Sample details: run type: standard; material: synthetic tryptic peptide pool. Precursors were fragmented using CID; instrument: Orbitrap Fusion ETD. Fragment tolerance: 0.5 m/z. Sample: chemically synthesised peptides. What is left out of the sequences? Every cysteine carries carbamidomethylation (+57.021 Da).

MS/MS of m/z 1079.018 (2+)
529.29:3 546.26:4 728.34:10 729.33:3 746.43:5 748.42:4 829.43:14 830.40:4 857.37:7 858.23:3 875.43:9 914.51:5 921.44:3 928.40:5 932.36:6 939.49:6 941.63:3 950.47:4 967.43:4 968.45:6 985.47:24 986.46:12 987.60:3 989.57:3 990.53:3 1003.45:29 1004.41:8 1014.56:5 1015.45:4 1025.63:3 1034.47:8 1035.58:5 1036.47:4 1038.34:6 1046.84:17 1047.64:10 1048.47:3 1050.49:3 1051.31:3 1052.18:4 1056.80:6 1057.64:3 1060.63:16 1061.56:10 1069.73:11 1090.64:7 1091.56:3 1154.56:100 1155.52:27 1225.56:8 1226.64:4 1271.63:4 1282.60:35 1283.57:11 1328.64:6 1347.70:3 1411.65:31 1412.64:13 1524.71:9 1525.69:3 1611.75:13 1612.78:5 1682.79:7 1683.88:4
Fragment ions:
529.29	b5-NH3
546.26	b5
728.34	y6 or b7-H2O
746.43	b7
829.43	y7
830.40	y7 isotope
857.37	b8-H2O
858.23	b8-H2O isotope
875.43	b8
914.51	b9-H2O
928.40	y8
932.36	b9
941.63	y18++
985.47	b10-H2O
986.46	b10-H2O isotope
1003.45	b10
1004.41	b10 isotope
1069.73	prec-H2O++
1154.56	y10
1155.52	y10 isotope
1225.56	y11
1226.64	y11 isotope
1282.60	y12
1283.57	y12 isotope
1328.64	b13
1411.65	y13
1524.71	y14
1525.69	y14 isotope
1611.75	y15
1612.78	y15 isotope
1682.79	y16
1683.88	y16 isotope
Likeliest peptide: M(+15.99)QAQASIEGAPEVTM(+15.99)SSLFK
Probability correct: 99%
Elemental formula: C91H149N23O33S2
Monoisotopic mass: 2156.0130 Da
Precursor neutral mass: 2156.021 Da
Residues the ladder does not order: M1-Q2, A3-Q4, P11-E12, T14-K20